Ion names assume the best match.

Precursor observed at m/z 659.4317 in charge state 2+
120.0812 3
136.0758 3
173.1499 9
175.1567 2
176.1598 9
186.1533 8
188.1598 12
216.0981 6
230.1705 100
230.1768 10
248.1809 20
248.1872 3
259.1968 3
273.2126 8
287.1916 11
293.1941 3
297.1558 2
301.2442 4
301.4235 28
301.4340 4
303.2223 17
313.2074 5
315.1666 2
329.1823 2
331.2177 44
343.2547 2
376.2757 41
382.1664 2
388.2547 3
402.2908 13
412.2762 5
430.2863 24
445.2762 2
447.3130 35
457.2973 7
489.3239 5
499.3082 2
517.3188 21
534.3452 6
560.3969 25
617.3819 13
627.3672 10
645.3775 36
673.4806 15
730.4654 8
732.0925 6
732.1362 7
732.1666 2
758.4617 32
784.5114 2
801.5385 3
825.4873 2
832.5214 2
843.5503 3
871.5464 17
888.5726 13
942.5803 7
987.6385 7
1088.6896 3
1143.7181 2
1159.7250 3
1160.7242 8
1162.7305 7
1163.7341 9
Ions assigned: 230.1705 -> cleaved tag, 331.2177 -> b1, 376.2757 -> y1, 645.3775 -> b4, 447.3130 -> y2, 758.4617 -> b5, 560.3969 -> y3, 430.2863 -> b2, 517.3188 -> b3, 871.5464 -> b6, 303.2223 -> a1, 673.4806 -> y4, 617.3819 -> a4, 402.2908 -> a2, 888.5726 -> y6, 627.3672 -> b4-H2O, 730.4654 -> a5, 987.6385 -> y7, 942.5803 -> b7, 216.0981 -> SQ internal, 489.3239 -> a3, 412.2762 -> b2-H2O, 843.5503 -> a6, 801.5385 -> y5, 315.1666 -> VSQ internal, 499.3082 -> b3-H2O, 784.5114 -> y5-NH3, 329.1823 -> SQL internal, 297.1558 -> VSQ-H2O internal
Putative peptide: [+229.1629]-TVSQLLAK[+229.1629]
Estimated confidence: 99%
Mods: a TMT 6/10/11-plex tag on the N-terminus and a TMT 6/10/11-plex tag on K8
Chemical formula: C54[13C]8H110N12[15N]2O16
Theoretical neutral mass: 1316.8433 Da
Error: +4.2 ppm
Share of listed intensity explained: 70%
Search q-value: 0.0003
Species: Mus musculus
Measured neutral mass: 1316.849 Da
Order not shown by the fragments: none

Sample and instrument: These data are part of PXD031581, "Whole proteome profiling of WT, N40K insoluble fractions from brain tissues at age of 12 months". The biological source of the sample is Mus musculus. Digestion of the proteins employed trypsin. Fragmentation by HCD; spectra measured on Q Exactive HF.